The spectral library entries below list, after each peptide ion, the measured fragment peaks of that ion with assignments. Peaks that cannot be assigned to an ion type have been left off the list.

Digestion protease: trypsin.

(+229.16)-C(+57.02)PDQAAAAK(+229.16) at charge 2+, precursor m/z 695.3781
230.170 100 tag ion
362.203 22 a1
376.274 18 y1
390.199 76 b1
394.745 5 y6²⁺
447.310 29 y2
483.215 5 internal-PDQAA
518.348 39 y3
589.386 20 y4
602.278 66 b3
660.419 19 y5
686.365 7 parent-H2O²⁺
686.868 26 parent-NH3²⁺
730.336 17 b4
771.454 9 y6-NH3
788.481 60 y6
801.371 17 b5
872.407 11 b6
943.445 16 b7
1000.562 72 y8
1014.478 10 b8
P(correct): 99%

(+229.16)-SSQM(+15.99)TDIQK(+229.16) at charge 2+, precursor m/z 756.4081
230.170 12 tag ion
376.276 2 y1
404.234 2 b2
504.294 2 a3
504.332 3 y2
532.289 2 b3
615.325 2 b4-CH4SO
617.415 9 y3
679.325 1 b4
724.408 100 parent-CH4SO²⁺
732.444 5 y4
747.403 2 parent-H2O²⁺
747.899 5 parent-NH3²⁺
831.403 5 b6-CH4SO
833.491 3 y5
895.396 2 b6
916.532 2 y6-CH4SO
P(correct): 99%

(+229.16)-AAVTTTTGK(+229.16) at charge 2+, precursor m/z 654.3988
230.169 100 tag ion
273.207 14 a1
301.209 17 b1
372.242 32 b2
433.294 11 y2
471.314 68 b3
534.346 18 y3
572.358 57 b4
635.388 50 y4
645.394 50 parent-H2O²⁺
673.411 20 b5
736.441 53 y5
837.486 85 y6
857.503 12 b7-H2O
932.517 11 b8
1007.603 11 y8
1008.605 12 y8 M+1
P(correct): 99%

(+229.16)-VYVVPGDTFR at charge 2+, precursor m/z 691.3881
120.079 36 imm(F)
136.075 52 imm(Y)
157.108 28 y1-H2O
158.092 19 y1-NH3
175.118 100 y1
230.169 36 tag ion
263.139 17 internal-YV
301.244 33 a1
329.241 20 b1
423.232 50 y3
464.308 17 a2
492.301 52 b2
563.372 19 a3
591.370 47 b3
675.309 33 y6-NH3
682.378 12 parent-H2O²⁺
791.407 17 y7
890.482 39 y8
959.530 23 b7
960.530 28 b7 M+1
1042.584 16 b8-H2O
1053.537 52 y9
P(correct): 98%

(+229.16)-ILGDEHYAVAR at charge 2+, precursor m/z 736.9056
110.071 100 imm(H)
158.092 18 y1-NH3
175.118 95 y1
230.171 82 tag ion
315.254 10 a1
343.251 18 b1
447.746 11 b6²⁺
456.334 22 b2
513.358 10 b3
564.798 51 b8²⁺
565.792 20 y10²⁺
628.386 63 b4
716.386 35 y6
728.392 35 parent-NH3²⁺
757.422 73 b5
845.421 66 y7
866.489 9 a6
894.479 12 b6
1017.479 24 y9
1130.559 25 y10
P(correct): 99%